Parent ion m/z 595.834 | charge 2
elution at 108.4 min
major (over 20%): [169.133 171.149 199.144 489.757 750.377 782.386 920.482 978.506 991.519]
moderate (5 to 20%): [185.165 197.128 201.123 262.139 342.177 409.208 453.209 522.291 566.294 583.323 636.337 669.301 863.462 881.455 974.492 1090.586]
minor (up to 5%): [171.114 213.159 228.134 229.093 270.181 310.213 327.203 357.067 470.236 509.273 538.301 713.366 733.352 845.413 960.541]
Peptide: LVPVLC(cam)GSAFK
Assignment confidence: probable
Formula: C55H91N13O14S; Bonds covered: 5 of 10; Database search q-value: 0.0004; Protein match: Elongation factor G (fusA, O66428); Residues: 258-268; Measured neutral mass: 1189.653 Da
Labelled peaks:
a2: 185.165
b2: 213.159
b3: 310.213
y9++: 489.757
y5: 509.273
y6: 669.301
y7: 782.386
y8: 881.455
y9: 978.506
Looks chimeric with: VVAGINNLFDK [z=2] - b2 199.144, y2 262.139, b3 270.181, b4 327.203, y3 409.208, y4 522.291, y5 636.337, y6 750.377, y7 863.462, y8 920.482, y9 991.519, y10 1090.586

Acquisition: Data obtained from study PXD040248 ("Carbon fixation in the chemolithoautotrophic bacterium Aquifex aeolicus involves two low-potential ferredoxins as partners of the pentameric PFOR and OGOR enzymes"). Sample origin: Aquifex aeolicus. Sample details: strain: VF5; material: cells; medium: SME mineral medium with thiosulfate under H2/CO2; time: late exponential phase; extract: total protein extract (5% SDS), S-Trap digestion. The proteins were cleaved with trypsin. Precursors were fragmented using HCD; instrument: Q Exactive.